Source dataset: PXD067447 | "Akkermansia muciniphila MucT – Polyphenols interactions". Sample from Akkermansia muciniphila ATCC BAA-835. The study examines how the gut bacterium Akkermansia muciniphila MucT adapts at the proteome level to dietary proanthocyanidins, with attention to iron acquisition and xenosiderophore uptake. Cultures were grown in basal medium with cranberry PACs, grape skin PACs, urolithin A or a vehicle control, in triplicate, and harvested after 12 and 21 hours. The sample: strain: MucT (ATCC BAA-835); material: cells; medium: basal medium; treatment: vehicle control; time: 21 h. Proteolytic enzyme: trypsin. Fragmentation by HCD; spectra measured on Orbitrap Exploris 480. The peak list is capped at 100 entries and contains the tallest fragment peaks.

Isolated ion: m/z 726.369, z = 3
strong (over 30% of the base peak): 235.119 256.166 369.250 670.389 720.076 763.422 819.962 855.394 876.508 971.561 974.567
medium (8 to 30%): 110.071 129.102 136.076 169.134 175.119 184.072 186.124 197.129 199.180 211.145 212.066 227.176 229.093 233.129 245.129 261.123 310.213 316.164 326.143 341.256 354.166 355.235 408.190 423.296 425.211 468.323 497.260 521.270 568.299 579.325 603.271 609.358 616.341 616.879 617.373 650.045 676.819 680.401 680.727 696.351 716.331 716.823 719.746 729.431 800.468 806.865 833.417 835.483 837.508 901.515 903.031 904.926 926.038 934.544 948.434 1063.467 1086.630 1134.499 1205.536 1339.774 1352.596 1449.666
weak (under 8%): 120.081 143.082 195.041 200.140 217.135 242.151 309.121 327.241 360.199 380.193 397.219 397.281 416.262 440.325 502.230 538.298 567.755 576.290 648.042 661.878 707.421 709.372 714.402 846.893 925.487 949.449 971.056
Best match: AALLVPYPFAADDHQAHNAR
Conf.: 99%
Competing matches: nothing close
PTMs: none
Calculated mass: 2176.0814 Da
Matched intensity: 38%
Backbone bonds with an ion: 17 of 19
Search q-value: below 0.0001
From protein: UDP-N-acetylglucosamine--N-acetylmuramyl-(pentapeptide) pyrophosphoryl-undecaprenol N-acetylglucosamine transferase (murG, B2UPW1)
Species: Akkermansia muciniphila
Ion assignments:
mz,ion
110.071,immonium H
120.081,immonium F
136.076,immonium Y
143.082,b2
175.119,y1
256.166,b3
310.213,int. LVP
316.164,int. PFA
341.256,a4
360.199,y3
369.250,b4
397.281,int. ALLV
408.190,int. YPF
423.296,int. LLVP
440.325,a5
468.323,b5
497.260,y4
502.230,int. PFAAD
567.755,y10^2
568.299,y5
603.271,y11^2
676.819,y12^2
696.351,y6
716.331,y13-18^2
716.823,y13-17^2
806.865,y14^2
833.417,y7
846.893,y15-17^2
855.394,y15^2
904.926,y16^2
948.434,y8
1063.467,y9
1134.499,y10
1205.536,y11
1352.596,y12
1449.666,y13